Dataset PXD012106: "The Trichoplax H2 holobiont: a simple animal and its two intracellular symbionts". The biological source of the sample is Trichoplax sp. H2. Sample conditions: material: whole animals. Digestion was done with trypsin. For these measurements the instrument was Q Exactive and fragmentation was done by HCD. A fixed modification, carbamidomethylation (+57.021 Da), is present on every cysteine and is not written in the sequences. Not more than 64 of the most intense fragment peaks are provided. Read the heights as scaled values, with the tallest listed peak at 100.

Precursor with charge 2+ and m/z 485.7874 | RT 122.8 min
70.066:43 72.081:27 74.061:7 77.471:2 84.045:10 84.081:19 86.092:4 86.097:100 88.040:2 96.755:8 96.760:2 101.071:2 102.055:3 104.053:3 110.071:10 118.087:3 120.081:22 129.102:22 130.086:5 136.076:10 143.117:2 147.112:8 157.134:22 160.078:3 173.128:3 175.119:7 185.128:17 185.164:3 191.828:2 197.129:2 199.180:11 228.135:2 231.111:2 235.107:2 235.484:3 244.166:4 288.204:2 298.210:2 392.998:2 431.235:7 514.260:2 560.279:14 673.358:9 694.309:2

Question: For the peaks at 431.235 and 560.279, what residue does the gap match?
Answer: Peak-to-peak difference 129.044; matches glutamate (E), residue mass 129.043.

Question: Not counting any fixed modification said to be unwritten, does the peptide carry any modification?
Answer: No, none to report.

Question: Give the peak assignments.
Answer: 86.097 [imm. L/I] | 157.134 [a2] | 185.128 [b2] | 560.279 [y4] | 84.045 [imm. E-H2O] | 673.358 [y5] | 175.119 [y1] | 431.235 [y3] | 102.055 [imm. E] | 298.210 [b3] | 101.071 [imm. Q]

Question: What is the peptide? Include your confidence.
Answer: LALLEQQR, probability 98%